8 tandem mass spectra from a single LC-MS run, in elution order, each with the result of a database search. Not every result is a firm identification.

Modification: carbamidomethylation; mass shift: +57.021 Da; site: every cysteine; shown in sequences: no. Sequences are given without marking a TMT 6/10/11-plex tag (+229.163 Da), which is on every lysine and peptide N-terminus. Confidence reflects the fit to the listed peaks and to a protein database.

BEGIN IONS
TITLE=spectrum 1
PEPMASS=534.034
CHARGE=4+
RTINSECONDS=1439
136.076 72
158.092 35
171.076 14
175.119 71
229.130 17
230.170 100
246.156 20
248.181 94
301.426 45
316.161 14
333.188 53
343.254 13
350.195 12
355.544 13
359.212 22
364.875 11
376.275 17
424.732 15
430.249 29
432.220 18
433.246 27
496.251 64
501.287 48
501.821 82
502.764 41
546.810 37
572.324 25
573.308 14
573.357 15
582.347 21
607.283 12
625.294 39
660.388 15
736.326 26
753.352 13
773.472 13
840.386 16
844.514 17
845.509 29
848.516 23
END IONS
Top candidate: EAAAHRVQVTSQEYSAR as its M+1 isotope
Estimated confidence: almost certain
Next best: -
Share of listed intensity explained: 61%
Protein: Contactin-1 (Cntn1, P12960)
Observed mass: 2132.107 Da (M+1 peak)
Peak identities: 175.12: y_1 +R, 246.16: y_2 +A, 333.19: y_3 +S, 496.25: y_4 +Y, 625.29: y_5 +E, 753.35: y_6 +Q, 840.39: y_7 +S, 359.21: b_1 +E, 430.25: b_2 +A, 501.29: b_3 +A, 572.32: b_4 +A, 433.25: b_6^2+ +HR, 546.81: b_8^2+ +VQ, 364.88: b_8^3+, 158.09: y_1-17, 229.13: y_2-17, 316.16: y_3-17, 607.28: y_5-18, 736.33: y_6-17, 424.73: b_6-17^2+, 136.08: Imm-Y, 230.17: cleaved tag

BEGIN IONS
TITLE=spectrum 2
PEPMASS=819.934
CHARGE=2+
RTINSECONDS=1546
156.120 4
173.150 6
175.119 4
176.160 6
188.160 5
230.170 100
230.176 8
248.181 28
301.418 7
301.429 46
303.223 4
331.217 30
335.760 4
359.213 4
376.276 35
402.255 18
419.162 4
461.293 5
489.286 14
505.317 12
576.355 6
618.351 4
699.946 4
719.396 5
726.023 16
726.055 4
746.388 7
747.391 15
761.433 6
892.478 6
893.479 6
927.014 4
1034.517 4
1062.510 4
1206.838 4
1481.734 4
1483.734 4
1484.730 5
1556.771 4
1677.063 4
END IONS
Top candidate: TASQEMGQAEK as its M+1 isotope
Estimated confidence: almost certain
Next best: -
Share of listed intensity explained: 59%
Protein: Protein inscuteable homolog (Insc, Q3HNM7)
Observed mass: 1637.853 Da (M+1 peak)
Peak identities: 376.28: y_1 +K, 505.32: y_2 +E, 576.36: y_3 +A, 761.43: y_5 +GQ, 892.48: y_6 +M, 331.22: b_1 +T, 402.26: b_2 +A, 489.29: b_3 +S, 746.39: b_5 +QE, 1062.51: b_8 +MGQ, 303.22: a_1, 461.29: a_3, 1034.52: a_8, 230.17: cleaved tag, 747.39: b_5 13C, 893.48: y_6 13C

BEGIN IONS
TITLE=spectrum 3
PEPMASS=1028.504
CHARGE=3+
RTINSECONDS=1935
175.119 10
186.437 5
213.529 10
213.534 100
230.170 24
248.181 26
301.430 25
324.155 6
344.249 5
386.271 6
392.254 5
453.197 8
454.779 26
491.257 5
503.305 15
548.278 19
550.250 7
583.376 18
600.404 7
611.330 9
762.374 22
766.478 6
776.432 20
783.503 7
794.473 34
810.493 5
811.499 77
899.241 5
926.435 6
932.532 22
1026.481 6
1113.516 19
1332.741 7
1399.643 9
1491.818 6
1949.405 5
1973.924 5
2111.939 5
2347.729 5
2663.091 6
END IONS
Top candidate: RTLPNPPPEEASTGTQSTYSTM(ox)GTASR as its M+1 isotope
Estimated confidence: more likely than not
Next best: RTLPNPPP(ox)EEASTGTQSTYSTMGTASR as its M+1 isotope (less likely)
These differ only in where the modification sits.
Protein: Protein piccolo (Pclo, Q9QYX7)
Observed mass: 3082.490 Da (M+1 peak)
Peak identities (first sequence): 175.12: y_1 +R, 491.26: y_5, 386.27: b_1 +R, 600.40: b_3 +TL, 811.50: b_5 +PN, 454.78: b_6^2+ +P, 503.31: b_7^2+ +P, 762.37: y_8-64, 1026.48: y_10-64, 1113.52: y_11-64, 1399.64: y_14-64, 583.38: b_3-17, 794.47: b_5-17, 783.50: a_5, 324.16: int. PPE, 453.20: int. PPEE, 550.25: int. PPPEE, 230.17: cleaved tag

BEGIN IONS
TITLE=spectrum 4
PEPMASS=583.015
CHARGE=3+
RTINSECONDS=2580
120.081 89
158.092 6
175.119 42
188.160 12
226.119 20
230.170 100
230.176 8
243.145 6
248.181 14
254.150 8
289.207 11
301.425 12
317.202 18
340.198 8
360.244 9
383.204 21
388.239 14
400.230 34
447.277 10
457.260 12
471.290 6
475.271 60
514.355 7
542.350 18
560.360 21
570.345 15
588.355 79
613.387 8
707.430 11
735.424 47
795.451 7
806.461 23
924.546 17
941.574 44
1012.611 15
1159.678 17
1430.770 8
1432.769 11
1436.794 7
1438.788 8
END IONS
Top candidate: SASLFAPSKPQR
Estimated confidence: almost certain
Next best: -
Share of listed intensity explained: 87%
Protein: SH3 and multiple ankyrin repeat domains protein 3 (Shank3, Q4ACU6)
Observed mass: 1746.023 Da
Specificity: one end was not made by the enzyme
Peak identities: 175.12: y_1 +R, 400.23: y_3 +PQ, 941.57: y_6 +PSK, 471.29: y_6^2+, 1012.61: y_7 +A, 1159.68: y_8 +F, 317.20: b_1 +S, 388.24: b_2 +A, 475.27: b_3 +S, 588.36: b_4 +L, 735.42: b_5 +F, 806.46: b_6 +A, 158.09: y_1-17, 383.20: y_3-17, 924.55: y_6-17, 457.26: b_3-18, 570.35: b_4-18, 289.21: a_1, 360.24: a_2, 447.28: a_3, 560.36: a_4, 707.43: a_5, 226.12: int. PQ, 542.35: int. PSK, 613.39: int. APSK, 120.08: Imm-F, 230.17: cleaved tag

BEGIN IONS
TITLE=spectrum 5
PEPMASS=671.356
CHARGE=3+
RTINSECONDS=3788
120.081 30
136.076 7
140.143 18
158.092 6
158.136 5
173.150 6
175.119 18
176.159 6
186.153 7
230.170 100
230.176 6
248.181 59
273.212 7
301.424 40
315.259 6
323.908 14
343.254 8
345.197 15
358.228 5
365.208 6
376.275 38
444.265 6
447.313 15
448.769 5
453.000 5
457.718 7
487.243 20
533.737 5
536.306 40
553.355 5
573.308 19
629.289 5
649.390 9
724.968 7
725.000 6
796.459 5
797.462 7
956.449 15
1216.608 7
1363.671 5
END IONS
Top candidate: DVEREDIEFICK as its M+1 isotope
Estimated confidence: highly likely
Next best: -
Share of listed intensity explained: 52%
Protein: T-complex protein 1 subunit delta (Cct4, P80315)
Observed mass: 2011.046 Da (M+1 peak)
Peak identities: 376.28: y_1 +K, 536.31: y_2 +C, 649.39: y_3 +I, 796.46: y_4 +F, 345.20: b_1 +D, 444.27: b_2 +V, 573.31: b_3 +E, 365.21: b_4^2+ +R, 487.24: b_6^2+ +ED, 956.45: b_6-17, 120.08: Imm-F, 230.17: cleaved tag, 797.46: y_4 13C

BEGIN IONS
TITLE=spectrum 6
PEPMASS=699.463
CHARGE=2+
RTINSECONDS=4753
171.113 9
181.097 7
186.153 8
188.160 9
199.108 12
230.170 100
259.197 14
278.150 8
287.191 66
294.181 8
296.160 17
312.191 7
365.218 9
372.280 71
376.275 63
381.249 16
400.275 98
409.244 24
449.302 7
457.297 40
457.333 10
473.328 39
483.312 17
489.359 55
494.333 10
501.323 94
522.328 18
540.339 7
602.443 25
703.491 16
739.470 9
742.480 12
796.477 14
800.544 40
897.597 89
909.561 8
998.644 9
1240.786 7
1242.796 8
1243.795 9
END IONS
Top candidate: GLTPPTILK
Estimated confidence: almost certain
Next best: -
Share of listed intensity explained: 86%
Protein: SH3 and multiple ankyrin repeat domains protein 3 (Shank3, Q4ACU6)
Observed mass: 1396.911 Da
Specificity: one end was not made by the enzyme
Peak identities: 376.28: y_1 +K, 489.36: y_2 +L, 602.44: y_3 +I, 703.49: y_4 +T, 800.54: y_5 +P, 897.60: y_6 +P, 449.30: y_6^2+, 998.64: y_7 +T, 287.19: b_1 +G, 400.28: b_2 +L, 501.32: b_3 +T, 796.48: b_6 +PPT, 909.56: b_7 +I, 483.31: b_3-18, 259.20: a_1, 372.28: a_2, 473.33: a_3, 171.11: int. TP-28, 181.10: int. TP-18, 199.11: int. TP, 278.15: int. TPP-18, 294.18: int. LTP-18, 296.16: int. TPP, 312.19: int. LTP, 409.24: int. LTPP, 522.33: int. PPTIL, 230.17: cleaved tag

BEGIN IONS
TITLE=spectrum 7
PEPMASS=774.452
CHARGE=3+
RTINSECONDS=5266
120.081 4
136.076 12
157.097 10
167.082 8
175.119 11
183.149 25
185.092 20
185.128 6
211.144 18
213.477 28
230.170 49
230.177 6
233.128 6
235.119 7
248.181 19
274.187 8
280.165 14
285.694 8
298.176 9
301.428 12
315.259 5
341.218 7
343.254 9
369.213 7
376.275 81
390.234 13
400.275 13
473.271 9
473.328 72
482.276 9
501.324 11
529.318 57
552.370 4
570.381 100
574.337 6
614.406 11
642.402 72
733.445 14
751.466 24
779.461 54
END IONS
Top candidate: IGELHPSLAETPLYPPK as its M+1 isotope
Estimated confidence: almost certain
Next best: -
Share of listed intensity explained: 88%
Protein: Leucine-rich repeat-containing protein 7 (Lrrc7, Q80TE7)
Observed mass: 2320.334 Da (M+1 peak)
Peak identities: 376.28: y_1 +K, 473.33: y_2 +P, 570.38: y_3 +P, 285.69: y_3^2+, 733.45: y_4 +Y, 343.25: b_1 +I, 400.28: b_2 +G, 529.32: b_3 +E, 642.40: b_4 +L, 779.46: b_5 +H, 390.23: b_5^2+, 482.28: b_7^2+ +PS, 574.34: b_9^2+ +LA, 552.37: y_3-18, 473.27: b_7-18^2+, 315.26: a_1, 501.32: a_3, 614.41: a_4, 751.47: a_5, 157.10: int. PS-28, 167.08: int. PS-18, 183.15: int. PL-28, 185.09: int. PS, 185.13: int. LA, 211.14: int. PL, 235.12: int. HP, 280.17: int. PSL-18, 298.18: int. PSL, 369.21: int. PSLA, 136.08: Imm-Y, 230.17: cleaved tag

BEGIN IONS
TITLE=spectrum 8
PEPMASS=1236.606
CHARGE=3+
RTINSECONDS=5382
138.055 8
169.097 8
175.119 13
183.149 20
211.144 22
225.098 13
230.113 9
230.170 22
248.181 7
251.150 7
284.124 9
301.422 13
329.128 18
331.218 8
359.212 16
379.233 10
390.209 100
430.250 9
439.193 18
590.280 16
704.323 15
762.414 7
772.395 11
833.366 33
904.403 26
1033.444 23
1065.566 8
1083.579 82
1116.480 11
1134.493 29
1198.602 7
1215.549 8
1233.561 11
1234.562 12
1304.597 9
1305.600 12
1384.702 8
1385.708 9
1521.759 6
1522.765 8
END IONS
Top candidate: EACNEAETVATQCPAPLIHSVDPLTGPIDGGTR as its M+2 isotope
Estimated confidence: more likely than not
Next best: EACNEAETVATQ(deam)CPAPLIHSVDPLTGPIDGGTR as its M+1 isotope (less likely)
The extra dalton could be deamidation or an isotope peak.
Protein: Plexin-B1 (Plxnb1, Q8CJH3)
Observed mass: 3706.796 Da (M+2 peak)
Peak identities (first sequence): 175.12: y_1 +R, 390.21: y_4 +GGT, 772.40: y_8, 1083.58: y_11 +PLT, 1198.60: y_12 +D, 1384.70: y_14 +SV, 1521.76: y_15 +H, 359.21: b_1 +E, 430.25: b_2 +A, 590.28: b_3 +C, 704.32: b_4 +N, 833.37: b_5 +E, 904.40: b_6 +A, 1033.44: b_7 +E, 1134.49: b_8 +T, 1233.56: b_9 +V, 1304.60: b_10 +A, 1065.57: y_11-18, 1116.48: b_8-18, 1215.55: b_9-18, 331.22: a_1, 169.10: int. PA, 183.15: int. PL-28, 211.14: int. PL, 225.10: int. HS, 230.11: int. TQ, 251.15: int. IH, 329.13: int. CPA, 379.23: int. PAPL, 439.19: int. HSVD, 230.17: cleaved tag, 1234.56: b_9 13C, 1305.60: b_10 13C, 1385.71: y_14 13C, 1522.77: y_15 13C

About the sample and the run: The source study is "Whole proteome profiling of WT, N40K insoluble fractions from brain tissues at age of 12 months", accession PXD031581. The sample material stems from Mus musculus. The protease here was trypsin. The instrument in this experiment was Q Exactive HF; ions were fragmented by HCD.